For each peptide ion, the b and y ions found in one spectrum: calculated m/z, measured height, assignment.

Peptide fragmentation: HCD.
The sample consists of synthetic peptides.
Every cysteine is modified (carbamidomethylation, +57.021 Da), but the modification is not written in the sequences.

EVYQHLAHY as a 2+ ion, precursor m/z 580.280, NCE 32
182.0812 17 y1
229.1183 50 b2
319.1401 85 y2
320.6637 15 y5(2+)
384.6930 13 y6(2+)
390.1772 54 y3
392.1816 6 b3
466.2247 60 y7(2+)
489.7432 23 b8(2+)
503.2613 41 y4
515.7589 15 y8(2+)
520.2402 3 b4
640.3202 100 y5
657.2991 14 b5
768.3787 27 y6
770.3832 15 b6
841.4203 27 b7
931.4421 72 y7
978.4792 3 b8
1030.5105 2 y8

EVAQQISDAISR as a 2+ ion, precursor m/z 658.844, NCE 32
175.1190 9 y1
229.1183 20 b2
262.1510 15 y2
300.1554 6 b3
375.2350 6 y3
381.2112 1 y7(2+)
428.2140 5 b4
445.2405 4 y8(2+)
446.2722 31 y4
509.2698 1 y9(2+)
556.2725 6 b5
561.2991 15 y5
648.3311 100 y6
669.3566 2 b6
761.4152 76 y7
889.4738 72 y8
1017.5323 18 y9
1088.5695 30 y10

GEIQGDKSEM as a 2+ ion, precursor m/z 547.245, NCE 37
150.0583 64 y1
187.0713 100 b2
300.1554 23 b3
366.1329 5 y3
494.2279 29 y4
600.2624 11 b6
609.2549 13 y5
666.2763 88 y6
794.3349 20 y7
815.3893 10 b8
907.4189 11 y8
944.4319 6 b9

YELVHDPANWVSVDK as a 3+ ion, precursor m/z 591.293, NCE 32
147.1128 25 y1
181.1077 3 y3(2+)
262.1397 61 y2
293.1132 66 b2
321.6659 4 b5(2+)
361.2082 19 y3
367.1976 2 y6(2+)
379.1794 18 b6(2+)
406.1973 16 b3
427.7058 3 b7(2+)
448.2402 100 y4
463.2243 4 b8(2+)
505.2657 3 b4
508.2640 12 y9(2+)
520.2458 7 b9(2+)
547.3086 66 y5
565.7775 1 y10(2+)
613.2855 4 b10(2+)
634.3069 45 y11(2+)
642.3246 8 b5
683.8411 7 y12(2+)
733.3879 32 y6
740.3832 20 y13(2+)
757.3515 40 b6
804.9045 13 y14(2+)
847.4308 30 y7
854.4043 4 b7
918.4680 6 y8
925.4414 16 b8
1015.5208 46 y9
1039.4844 26 b9
1130.5476 14 y10
1225.5636 6 b10
1267.6066 4 y11

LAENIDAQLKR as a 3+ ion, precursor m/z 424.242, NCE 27
175.1190 16 y1
185.1284 37 b2
272.6819 1 y4(2+)
303.2139 9 y2
308.2005 20 y5(2+)
314.1711 3 b3
365.7140 18 y6(2+)
416.2980 14 y3
422.2560 21 y7(2+)
428.2140 6 b4
479.2774 45 y8(2+)
541.2980 1 b5
543.7988 69 y9(2+)
579.3173 100 y10(2+)
615.3937 35 y5
656.3250 1 b6
730.4206 78 y6
843.5047 20 y7
855.4207 1 b8
957.5476 12 y8
968.5048 3 b9
1086.5902 1 y9

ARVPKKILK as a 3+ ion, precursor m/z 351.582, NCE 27
147.1128 67 y1
228.1455 39 b2
260.1969 20 y2
327.2139 89 b3
340.7319 77 b6(2+)
373.2809 40 y3
397.2740 67 b7(2+)
453.8160 100 b8(2+)
501.3759 40 y4
552.3616 79 b5

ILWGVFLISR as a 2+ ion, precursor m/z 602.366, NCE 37
175.1190 24 y1
227.1754 14 b2
262.1510 6 y2
375.2350 6 y3
488.3191 17 y4
635.3875 46 y5
734.4559 30 y6
791.4774 77 y7
977.5567 100 y8
1090.6407 7 y9

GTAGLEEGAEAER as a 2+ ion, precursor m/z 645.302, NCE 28
159.0764 8 b2
175.1190 22 y1
230.1135 5 b3
287.1350 24 b4
304.1616 6 y2
375.1987 10 y3
400.2191 12 b5
502.2382 6 y9(2+)
504.2412 17 y4
529.2617 7 b6
566.2675 12 y11(2+)
575.2784 13 y5
632.2998 69 y6
761.3424 63 y7
890.3850 100 y8
1003.4691 16 y9
1060.4906 26 y10
1131.5277 10 y11